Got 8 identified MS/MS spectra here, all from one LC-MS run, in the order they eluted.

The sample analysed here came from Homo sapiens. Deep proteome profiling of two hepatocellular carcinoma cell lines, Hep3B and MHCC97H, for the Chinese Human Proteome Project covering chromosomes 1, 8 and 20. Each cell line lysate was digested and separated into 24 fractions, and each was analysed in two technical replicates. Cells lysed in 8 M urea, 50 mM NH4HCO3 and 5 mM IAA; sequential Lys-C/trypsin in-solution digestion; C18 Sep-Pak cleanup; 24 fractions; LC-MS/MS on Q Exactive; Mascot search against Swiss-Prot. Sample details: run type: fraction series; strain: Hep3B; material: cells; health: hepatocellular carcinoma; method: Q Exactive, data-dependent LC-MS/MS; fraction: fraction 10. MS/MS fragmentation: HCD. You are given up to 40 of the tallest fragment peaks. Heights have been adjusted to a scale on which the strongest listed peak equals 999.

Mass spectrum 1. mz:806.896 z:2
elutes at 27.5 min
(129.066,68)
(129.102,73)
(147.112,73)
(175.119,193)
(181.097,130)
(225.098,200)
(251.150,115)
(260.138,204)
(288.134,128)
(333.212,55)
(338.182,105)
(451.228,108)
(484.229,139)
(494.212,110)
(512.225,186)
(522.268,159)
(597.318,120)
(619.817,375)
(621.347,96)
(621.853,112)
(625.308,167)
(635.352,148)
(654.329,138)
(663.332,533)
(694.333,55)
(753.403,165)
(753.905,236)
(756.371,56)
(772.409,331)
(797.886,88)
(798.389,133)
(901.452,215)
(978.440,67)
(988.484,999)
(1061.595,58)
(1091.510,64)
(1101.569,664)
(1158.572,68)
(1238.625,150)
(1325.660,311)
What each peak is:
175.119: y1
451.228: y3
522.268: y4
635.352: y5
772.409: y6
901.452: y7
988.484: y8
1101.569: y9
1238.625: y10
619.817: y10²⁺
1325.660: y11
663.332: y11²⁺
756.371: y12²⁺
288.134: b2
512.225: b4
625.308: b5
978.440: b8
654.329: y11-H2O²⁺
494.212: b4-H2O
694.333: b6-H2O
260.138: a2
484.229: a4
597.318: a5
797.886: prec-H2O²⁺
798.389: prec-NH3²⁺
225.098: internal SH
251.150: internal HL
338.182: internal SHL
Possible identities:
  TWSHLSEHLAFER, 0.99
Molecular formula: C73H105N21O21
Backbone bonds with an ion: 11 of 12
Protein: Activator of basal transcription 1 (ABT1, Q9ULW3)
Residues whose order the peaks leave open: F11-E12

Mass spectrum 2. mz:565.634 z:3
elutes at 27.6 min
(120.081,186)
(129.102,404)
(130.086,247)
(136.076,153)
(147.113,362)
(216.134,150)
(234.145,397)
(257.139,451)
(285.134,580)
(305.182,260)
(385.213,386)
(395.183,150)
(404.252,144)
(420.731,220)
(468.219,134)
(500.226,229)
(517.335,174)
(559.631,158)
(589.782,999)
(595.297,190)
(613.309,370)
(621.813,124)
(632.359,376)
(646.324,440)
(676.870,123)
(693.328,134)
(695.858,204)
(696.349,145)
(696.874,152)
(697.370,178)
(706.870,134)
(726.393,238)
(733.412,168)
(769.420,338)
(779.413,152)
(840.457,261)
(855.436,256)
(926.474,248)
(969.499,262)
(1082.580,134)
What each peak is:
147.113: y1
234.145: y2
305.182: y3
404.252: y4
517.335: y5
632.359: y6
769.420: y7
385.213: y7²⁺
840.457: y8
420.731: y8²⁺
969.499: y9
1082.580: y10
779.413: y14²⁺
285.134: b2
500.226: b4
613.309: b5
726.393: b6
855.436: b7
926.474: b8
589.782: b10²⁺
646.324: b11²⁺
695.858: b12²⁺
129.102: y1-H2O
130.086: y1-NH3
216.134: y2-H2O
696.874: y13-H2O²⁺
697.370: y13-NH3²⁺
395.183: b3-H2O
595.297: b5-H2O
257.139: a2
559.631: prec-H2O³⁺
120.081: imm(F)
Possible identities:
  HFQSLLEAHDIVASK, 0.99
Molecular formula: C76H119N21O23
Backbone bonds with an ion: 13 of 14
Protein: Protein PALS2 (PALS2, Q9NZW5)
Residues whose order the peaks leave open: Q3-S4

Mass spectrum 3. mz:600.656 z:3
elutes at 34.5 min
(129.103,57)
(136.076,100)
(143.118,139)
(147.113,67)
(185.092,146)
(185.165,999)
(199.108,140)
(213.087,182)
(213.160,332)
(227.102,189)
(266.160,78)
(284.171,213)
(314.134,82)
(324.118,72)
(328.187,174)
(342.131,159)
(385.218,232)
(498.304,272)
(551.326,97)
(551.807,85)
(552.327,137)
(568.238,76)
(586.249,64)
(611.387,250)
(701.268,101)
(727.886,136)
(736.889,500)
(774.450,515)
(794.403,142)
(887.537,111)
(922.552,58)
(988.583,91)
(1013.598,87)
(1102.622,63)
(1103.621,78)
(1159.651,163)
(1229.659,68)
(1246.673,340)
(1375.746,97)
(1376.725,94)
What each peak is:
147.113: y1
284.171: y2
385.218: y3
498.304: y4
611.387: y5
774.450: y6
887.537: y7
988.583: y8
1102.622: y9
1159.651: y10
1246.673: y11
736.889: y13²⁺
794.403: y14²⁺
213.160: b2
328.187: b3
129.103: y1-H2O
266.160: y2-H2O
1229.659: y11-NH3
727.886: y13-H2O²⁺
185.165: a2
185.092: internal DP-CO
199.108: internal PE-CO
213.087: internal DP
227.102: internal PE
314.134: internal PES
324.118: internal DPE-H2O
342.131: internal DPE
586.249: internal PESGNT
136.076: imm(Y)
1103.621: y9 M+1
Possible identities:
  VIDPESGNTLYILTHK, 0.99
Molecular formula: C81H130N20O26
Backbone bonds with an ion: 13 of 15
Protein: 5'-AMP-activated protein kinase subunit gamma-1 (PRKAG1, P54619)
Residues whose order the peaks leave open: V1-I2, P4-E5

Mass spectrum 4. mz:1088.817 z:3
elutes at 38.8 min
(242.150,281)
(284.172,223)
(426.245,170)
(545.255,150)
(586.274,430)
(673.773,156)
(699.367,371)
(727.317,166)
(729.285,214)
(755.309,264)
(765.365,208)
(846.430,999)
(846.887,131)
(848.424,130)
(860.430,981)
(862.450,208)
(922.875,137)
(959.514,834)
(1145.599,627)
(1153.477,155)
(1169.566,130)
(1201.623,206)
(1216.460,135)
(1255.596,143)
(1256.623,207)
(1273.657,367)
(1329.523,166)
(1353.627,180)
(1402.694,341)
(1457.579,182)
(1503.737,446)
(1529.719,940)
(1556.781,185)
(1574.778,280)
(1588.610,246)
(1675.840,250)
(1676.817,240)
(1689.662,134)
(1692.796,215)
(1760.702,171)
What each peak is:
284.172: y2
426.245: y4
586.274: y5
699.367: y6
846.430: y7
959.514: y8
1145.599: y9
1273.657: y10
1402.694: y11
1503.737: y12
1574.778: y13
1675.840: y14
242.150: b2
755.309: b6
1329.523: b11
1457.579: b12
729.285: b12²⁺
1588.610: b13
1689.662: b14
1760.702: b15
1256.623: y10-NH3
1556.781: y13-H2O
922.875: b16-NH3²⁺
727.317: a6
Possible identities:
  LQSEC[Carbamidomethyl]HPDTC[Carbamidomethyl]TQMTATEQWIFLC[Carbamidomethyl]AAHK via the M+1 peak, 0.90
Molecular formula: C138H211N39O45S4
Backbone bonds with an ion: 16 of 26
Protein: MOB-like protein phocein (MOB4, Q9Y3A3)
Residues whose order the peaks leave open: L1-Q2, S3-H6, P7-T11, H26-K27

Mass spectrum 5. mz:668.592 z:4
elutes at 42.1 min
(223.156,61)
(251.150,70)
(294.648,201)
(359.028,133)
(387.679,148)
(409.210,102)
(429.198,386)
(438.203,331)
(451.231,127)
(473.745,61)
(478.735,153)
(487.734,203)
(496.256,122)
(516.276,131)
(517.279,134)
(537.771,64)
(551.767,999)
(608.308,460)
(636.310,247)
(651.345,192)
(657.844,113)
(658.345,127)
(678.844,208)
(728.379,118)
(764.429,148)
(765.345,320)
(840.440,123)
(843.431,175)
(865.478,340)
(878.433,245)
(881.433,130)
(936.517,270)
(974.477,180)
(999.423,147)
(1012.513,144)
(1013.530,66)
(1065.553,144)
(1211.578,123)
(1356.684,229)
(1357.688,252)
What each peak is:
409.210: y3
651.345: y5
764.429: y6
865.478: y7
936.517: y8
1065.553: y9
1356.684: y12
678.844: y12²⁺
728.379: y13²⁺
251.150: b2
451.231: b4
294.648: b5²⁺
387.679: b7²⁺
438.203: b8²⁺
974.477: b9
487.734: b9²⁺
551.767: b10²⁺
608.308: b11²⁺
657.844: b12²⁺
636.310: b18³⁺
840.440: y15-NH3²⁺
429.198: b8-H2O²⁺
478.735: b9-H2O²⁺
223.156: a2
658.345: b12²⁺ M+1
1357.688: y12 M+1
Possible identities:
  HLAEHADTVQLVSGFEATINKFDK via the M+1 peak, 0.90
Molecular formula: C119H184N32O38
Backbone bonds with an ion: 15 of 23
Protein: Gamma-tubulin complex component 2 (TUBGCP2, Q9BSJ2)
Residues whose order the peaks leave open: H1-L2, A3-E4, A6-D7, S13-F15, N20-K21, F22-K24

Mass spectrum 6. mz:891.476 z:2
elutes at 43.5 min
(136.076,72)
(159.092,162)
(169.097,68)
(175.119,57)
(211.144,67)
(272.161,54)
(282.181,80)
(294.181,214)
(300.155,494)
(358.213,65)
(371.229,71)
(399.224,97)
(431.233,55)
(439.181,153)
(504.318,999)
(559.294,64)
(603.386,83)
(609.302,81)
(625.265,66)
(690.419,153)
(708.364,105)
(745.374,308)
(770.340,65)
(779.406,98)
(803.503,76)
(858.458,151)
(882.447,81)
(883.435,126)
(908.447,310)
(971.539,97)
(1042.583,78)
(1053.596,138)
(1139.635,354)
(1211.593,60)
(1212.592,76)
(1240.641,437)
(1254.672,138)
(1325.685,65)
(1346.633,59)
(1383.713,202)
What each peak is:
294.181: y2
504.318: y4
603.386: y5
690.419: y6
803.503: y7
1053.596: y9
1254.672: y11
1383.713: y12
300.155: b3
399.224: b4
272.161: a3
371.229: a4
211.144: internal PI
358.213: internal PIF
136.076: imm(Y)
Possible identities:
  ADLVENSYSISVPIFK, 0.90
Molecular formula: C82H128N18O26
Backbone bonds with an ion: 9 of 15
Protein: Vigilin (HDLBP, Q00341)
Residues whose order the peaks leave open: A1-L3, N6-S7, Y8-S9, P13-I14, F15-K16

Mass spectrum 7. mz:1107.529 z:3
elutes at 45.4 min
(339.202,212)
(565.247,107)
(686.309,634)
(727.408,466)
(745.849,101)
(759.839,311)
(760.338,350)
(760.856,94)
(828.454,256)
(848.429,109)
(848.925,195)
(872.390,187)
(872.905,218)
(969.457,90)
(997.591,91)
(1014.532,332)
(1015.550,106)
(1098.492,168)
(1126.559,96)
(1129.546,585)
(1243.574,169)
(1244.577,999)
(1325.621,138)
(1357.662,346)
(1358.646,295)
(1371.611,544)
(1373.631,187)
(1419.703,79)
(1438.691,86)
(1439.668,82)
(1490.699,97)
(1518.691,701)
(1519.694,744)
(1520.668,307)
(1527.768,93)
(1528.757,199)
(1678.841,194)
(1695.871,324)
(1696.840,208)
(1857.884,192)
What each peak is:
727.408: y7
828.454: y8
1014.532: y10
1129.546: y11
1244.577: y12
1357.662: y13
1527.768: y15
1695.871: y17
848.429: y17²⁺
1678.841: y17-NH3
339.202: internal PAGL
848.925: y17²⁺ M+1
Possible identities:
  [Acetyl]-QFRPPMGGYC[Carbamidomethyl]IEFPAGLIDDGETPEAAALR, 0.90
Molecular formula: C147H222N38O46S2
Backbone bonds with an ion: 8 of 29
Protein: ADP-sugar pyrophosphatase (NUDT5, Q9UKK9)
Residues whose order the peaks leave open: Q1-F13, P14-A15, G16-L17, G21-E22, P24-R30

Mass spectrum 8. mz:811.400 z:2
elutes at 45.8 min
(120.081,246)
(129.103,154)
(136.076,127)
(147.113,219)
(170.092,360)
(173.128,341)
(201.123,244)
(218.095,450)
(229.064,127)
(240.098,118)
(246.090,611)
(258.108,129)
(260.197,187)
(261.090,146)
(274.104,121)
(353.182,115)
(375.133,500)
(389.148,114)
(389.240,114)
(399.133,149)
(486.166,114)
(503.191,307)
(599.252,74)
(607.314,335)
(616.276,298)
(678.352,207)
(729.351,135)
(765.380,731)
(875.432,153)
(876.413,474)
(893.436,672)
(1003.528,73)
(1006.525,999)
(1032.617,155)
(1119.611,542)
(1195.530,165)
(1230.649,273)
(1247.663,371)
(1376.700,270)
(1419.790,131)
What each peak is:
147.113: y1
260.197: y2
389.240: y3
607.314: y5
678.352: y6
765.380: y7
893.436: y8
1006.525: y9
1119.611: y10
1247.663: y11
1376.700: y12
246.090: b2
375.133: b3
503.191: b4
616.276: b5
729.351: b6
129.103: y1-H2O
875.432: y8-H2O
876.413: y8-NH3
1230.649: y11-NH3
229.064: b2-NH3
486.166: b4-NH3
599.252: b5-NH3
218.095: a2
240.098: internal EQ-H2O
258.108: internal EQ
261.090: internal ME
389.148: internal MEQ
Possible identities:
  NMEQLLQSASMELK, 0.99
Molecular formula: C67H116N18O24S2
Backbone bonds with an ion: 11 of 13
Protein: Glypican-3 (GPC3, P51654)
Residues whose order the peaks leave open: N1-M2, S10-M11